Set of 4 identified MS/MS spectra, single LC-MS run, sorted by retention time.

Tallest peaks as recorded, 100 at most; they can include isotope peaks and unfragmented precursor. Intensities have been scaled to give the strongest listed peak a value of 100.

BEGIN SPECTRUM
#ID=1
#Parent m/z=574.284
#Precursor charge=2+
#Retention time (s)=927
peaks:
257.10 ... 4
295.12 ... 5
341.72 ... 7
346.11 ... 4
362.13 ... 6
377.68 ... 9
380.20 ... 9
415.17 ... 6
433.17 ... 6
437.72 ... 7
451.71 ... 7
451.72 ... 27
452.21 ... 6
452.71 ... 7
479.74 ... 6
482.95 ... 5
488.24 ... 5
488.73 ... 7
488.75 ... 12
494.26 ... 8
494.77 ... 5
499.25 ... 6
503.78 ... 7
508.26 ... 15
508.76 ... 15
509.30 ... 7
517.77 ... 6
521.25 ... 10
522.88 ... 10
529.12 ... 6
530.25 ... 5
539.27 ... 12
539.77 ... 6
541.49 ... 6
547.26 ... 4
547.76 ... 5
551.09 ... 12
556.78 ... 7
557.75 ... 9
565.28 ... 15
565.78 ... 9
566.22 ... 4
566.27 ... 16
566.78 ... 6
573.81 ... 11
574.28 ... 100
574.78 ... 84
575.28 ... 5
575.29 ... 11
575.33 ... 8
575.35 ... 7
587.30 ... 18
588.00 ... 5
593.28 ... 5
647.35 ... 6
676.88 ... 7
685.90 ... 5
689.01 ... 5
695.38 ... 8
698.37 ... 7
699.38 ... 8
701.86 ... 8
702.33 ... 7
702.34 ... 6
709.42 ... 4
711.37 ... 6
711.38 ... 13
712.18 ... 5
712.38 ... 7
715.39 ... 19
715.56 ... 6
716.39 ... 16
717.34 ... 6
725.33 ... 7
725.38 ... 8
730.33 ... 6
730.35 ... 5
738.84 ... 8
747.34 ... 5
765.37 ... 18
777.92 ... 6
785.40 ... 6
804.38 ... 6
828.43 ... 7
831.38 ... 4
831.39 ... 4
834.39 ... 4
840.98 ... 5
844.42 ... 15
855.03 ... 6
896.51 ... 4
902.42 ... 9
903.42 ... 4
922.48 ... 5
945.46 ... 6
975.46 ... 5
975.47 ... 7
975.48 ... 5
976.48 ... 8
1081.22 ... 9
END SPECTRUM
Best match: ATMEKGFHLN
P(correct): 0.99
Protein's organism: Mus musculus
Explained peaks:
- 433.17: b4
- 451.71: b8++
- 452.21: b8++ isotope
- 488.24: y8++
- 499.25: b9-H2O++
- 508.26: b9++
- 508.76: b9++ isotope
- 530.25: y9-NH3++
- 565.28: prec-H2O++
- 565.78: prec-H2O++ isotope
- 574.28: prec++
- 574.78: prec++ isotope
- 575.29: prec++ 2nd isotope
- 587.30: y5
- 698.37: y6-NH3
- 715.39: y6
- 716.39: y6 isotope
- 747.34: b7-H2O
- 765.37: b7
- 844.42: y7
- 902.42: b8
- 903.42: b8 isotope
- 975.47: y8

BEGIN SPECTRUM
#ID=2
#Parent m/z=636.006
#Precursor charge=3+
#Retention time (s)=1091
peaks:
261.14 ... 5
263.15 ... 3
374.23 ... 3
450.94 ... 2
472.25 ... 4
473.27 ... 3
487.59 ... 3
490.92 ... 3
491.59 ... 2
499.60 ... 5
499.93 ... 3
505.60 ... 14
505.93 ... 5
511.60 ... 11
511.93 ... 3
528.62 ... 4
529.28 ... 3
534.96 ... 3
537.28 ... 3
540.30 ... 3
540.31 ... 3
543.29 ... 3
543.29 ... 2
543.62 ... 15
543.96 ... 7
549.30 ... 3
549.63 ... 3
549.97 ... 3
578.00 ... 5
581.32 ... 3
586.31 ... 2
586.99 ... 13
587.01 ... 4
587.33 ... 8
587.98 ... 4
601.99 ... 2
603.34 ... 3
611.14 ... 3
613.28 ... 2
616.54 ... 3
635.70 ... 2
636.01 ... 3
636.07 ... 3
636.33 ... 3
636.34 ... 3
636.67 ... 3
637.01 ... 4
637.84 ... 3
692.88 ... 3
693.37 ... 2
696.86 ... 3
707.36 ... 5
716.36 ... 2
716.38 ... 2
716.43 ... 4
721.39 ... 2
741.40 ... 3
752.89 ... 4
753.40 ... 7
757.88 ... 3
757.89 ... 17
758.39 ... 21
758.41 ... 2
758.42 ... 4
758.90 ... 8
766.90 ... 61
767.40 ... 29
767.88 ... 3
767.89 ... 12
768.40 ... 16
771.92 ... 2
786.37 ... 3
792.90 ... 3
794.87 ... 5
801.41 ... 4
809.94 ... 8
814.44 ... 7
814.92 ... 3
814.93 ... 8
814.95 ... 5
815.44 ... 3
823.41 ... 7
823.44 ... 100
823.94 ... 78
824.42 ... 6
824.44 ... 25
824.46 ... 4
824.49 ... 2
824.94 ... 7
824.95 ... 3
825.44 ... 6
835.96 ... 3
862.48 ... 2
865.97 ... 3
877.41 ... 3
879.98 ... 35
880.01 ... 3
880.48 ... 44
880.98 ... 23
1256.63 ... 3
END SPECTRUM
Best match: GWKVTRKDGSASGTTLLE
P(correct): 0.90
Protein's organism: Mus musculus
Explained peaks:
- 261.14: y2
- 549.30: b10-H2O++
- 636.01: prec+++
- 636.34: prec+++ isotope
- 636.67: prec+++ 2nd isotope
- 637.01: prec+++ 3rd isotope
- 707.36: b14-H2O++
- 757.89: b15-H2O++
- 758.39: b15-H2O++ isotope
- 758.90: b15-H2O++ 2nd isotope
- 766.90: b15++
- 767.40: b15++ isotope
- 767.89: b15++ 2nd isotope
- 768.40: b15++ 3rd isotope
- 814.44: b16-H2O++
- 814.93: b16-H2O++ isotope
- 815.44: b16-H2O++ 2nd isotope
- 823.44: b16++
- 823.94: b16++ isotope
- 824.44: b16++ 2nd isotope
- 824.94: b16++ 3rd isotope
- 879.98: b17++
- 880.48: b17++ isotope
- 880.98: b17++ 2nd isotope
- 1256.63: b12-NH3

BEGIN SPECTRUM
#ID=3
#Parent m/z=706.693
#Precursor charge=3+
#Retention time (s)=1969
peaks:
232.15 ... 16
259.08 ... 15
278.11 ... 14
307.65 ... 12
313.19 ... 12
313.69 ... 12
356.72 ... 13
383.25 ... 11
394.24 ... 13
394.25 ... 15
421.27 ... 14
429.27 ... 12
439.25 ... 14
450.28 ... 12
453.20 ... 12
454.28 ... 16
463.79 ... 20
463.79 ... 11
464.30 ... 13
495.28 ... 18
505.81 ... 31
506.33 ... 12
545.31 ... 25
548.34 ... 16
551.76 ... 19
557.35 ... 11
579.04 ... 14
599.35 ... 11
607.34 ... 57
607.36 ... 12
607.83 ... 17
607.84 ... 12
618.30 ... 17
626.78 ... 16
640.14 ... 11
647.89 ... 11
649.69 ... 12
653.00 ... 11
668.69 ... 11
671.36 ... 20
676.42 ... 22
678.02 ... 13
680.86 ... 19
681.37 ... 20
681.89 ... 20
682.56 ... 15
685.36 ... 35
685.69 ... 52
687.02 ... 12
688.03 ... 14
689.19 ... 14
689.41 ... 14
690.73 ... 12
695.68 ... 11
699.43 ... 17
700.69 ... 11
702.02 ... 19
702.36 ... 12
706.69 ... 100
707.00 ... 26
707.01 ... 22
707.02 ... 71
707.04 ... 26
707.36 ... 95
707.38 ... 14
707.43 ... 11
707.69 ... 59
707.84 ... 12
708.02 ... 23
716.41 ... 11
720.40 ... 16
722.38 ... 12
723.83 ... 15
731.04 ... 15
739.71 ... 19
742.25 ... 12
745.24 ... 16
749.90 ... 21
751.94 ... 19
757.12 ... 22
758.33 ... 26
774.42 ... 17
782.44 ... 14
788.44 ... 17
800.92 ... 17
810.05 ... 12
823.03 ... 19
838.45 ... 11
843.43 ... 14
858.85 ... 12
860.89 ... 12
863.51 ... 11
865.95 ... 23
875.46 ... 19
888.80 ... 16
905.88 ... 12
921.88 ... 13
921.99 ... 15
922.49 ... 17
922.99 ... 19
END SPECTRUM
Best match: M[Oxidation]QIMTHFPGAISDKIYIH
P(correct): 0.85
Protein's organism: Mus musculus
Explained peaks:
- 259.08: b2-NH3
- 453.20: b7++
- 545.31: y4
- 607.34: y11++
- 607.84: y11++ isotope
- 680.86: y12++
- 685.36: prec-CH4SO+++
- 685.69: prec-CH4SO+++ isotope
- 700.69: prec-H2O+++
- 706.69: prec+++
- 707.02: prec+++ isotope
- 707.36: prec+++ 2nd isotope
- 758.33: b6
- 788.44: y6
- 875.46: y7
- 921.99: y16++
- 922.49: y16++ isotope
- 922.99: y16++ 2nd isotope

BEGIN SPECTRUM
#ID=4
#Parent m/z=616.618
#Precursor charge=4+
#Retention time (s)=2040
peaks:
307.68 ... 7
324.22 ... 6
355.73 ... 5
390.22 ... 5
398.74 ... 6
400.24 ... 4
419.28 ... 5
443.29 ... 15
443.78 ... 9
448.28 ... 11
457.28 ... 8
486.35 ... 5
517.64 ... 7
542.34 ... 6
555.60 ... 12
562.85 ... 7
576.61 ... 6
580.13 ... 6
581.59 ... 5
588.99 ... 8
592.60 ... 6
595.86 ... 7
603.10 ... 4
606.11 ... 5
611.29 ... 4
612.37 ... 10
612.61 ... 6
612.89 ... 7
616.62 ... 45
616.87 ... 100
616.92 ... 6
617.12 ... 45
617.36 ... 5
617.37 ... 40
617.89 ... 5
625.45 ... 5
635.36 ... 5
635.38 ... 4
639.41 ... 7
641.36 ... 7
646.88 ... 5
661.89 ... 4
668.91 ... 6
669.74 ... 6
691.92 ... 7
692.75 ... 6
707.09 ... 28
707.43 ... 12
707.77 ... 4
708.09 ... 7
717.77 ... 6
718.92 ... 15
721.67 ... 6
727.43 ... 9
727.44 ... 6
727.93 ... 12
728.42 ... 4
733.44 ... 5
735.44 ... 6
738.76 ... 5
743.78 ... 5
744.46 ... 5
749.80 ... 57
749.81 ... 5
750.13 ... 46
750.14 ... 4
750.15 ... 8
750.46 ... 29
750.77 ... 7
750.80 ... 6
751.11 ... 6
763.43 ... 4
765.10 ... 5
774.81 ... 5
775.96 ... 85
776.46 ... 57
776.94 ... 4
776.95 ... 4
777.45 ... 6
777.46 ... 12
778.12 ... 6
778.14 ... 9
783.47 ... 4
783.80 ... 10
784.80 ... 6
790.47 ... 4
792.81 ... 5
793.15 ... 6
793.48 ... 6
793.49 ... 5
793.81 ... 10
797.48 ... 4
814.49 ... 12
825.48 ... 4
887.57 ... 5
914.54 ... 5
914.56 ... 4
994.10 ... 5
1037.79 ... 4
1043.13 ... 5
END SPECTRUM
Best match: SEKIRVTVPALLRLTPRSTQTP
P(correct): 0.90
Protein's organism: Mus musculus
Explained peaks:
- 307.68: b5++
- 398.74: b7-H2O++
- 448.28: b8-H2O++
- 457.28: b8++
- 517.64: y14+++
- 612.37: prec-NH3++++
- 616.62: prec++++
- 616.87: prec++++ isotope
- 617.12: prec++++ 2nd isotope
- 617.37: prec++++ 3rd isotope
- 635.36: y11++
- 691.92: y12++
- 707.09: b19+++
- 707.43: b19+++ isotope
- 707.77: b19+++ 2nd isotope
- 718.92: y13-NH3++
- 727.43: y13++
- 727.93: y13++ isotope
- 749.80: y20+++
- 750.13: y20+++ isotope
- 750.46: y20+++ 2nd isotope
- 750.80: y20+++ 3rd isotope
- 775.96: y14++
- 776.46: y14++ isotope
- 776.95: y14++ 2nd isotope
- 777.45: y14++ 3rd isotope
- 783.47: b21+++
- 783.80: b21+++ isotope
- 792.81: y21+++
- 793.15: y21+++ isotope
- 793.48: y21+++ 2nd isotope
- 793.81: y21+++ 3rd isotope
- 814.49: b7
- 825.48: y15++

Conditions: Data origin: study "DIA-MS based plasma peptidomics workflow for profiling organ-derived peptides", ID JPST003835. Source species: Mus musculus. The sample: material: liver; extract: endogenous peptide extract. The peptides under study were measured in the absence of a protease digestion step. The instrument used was timsTOF HT.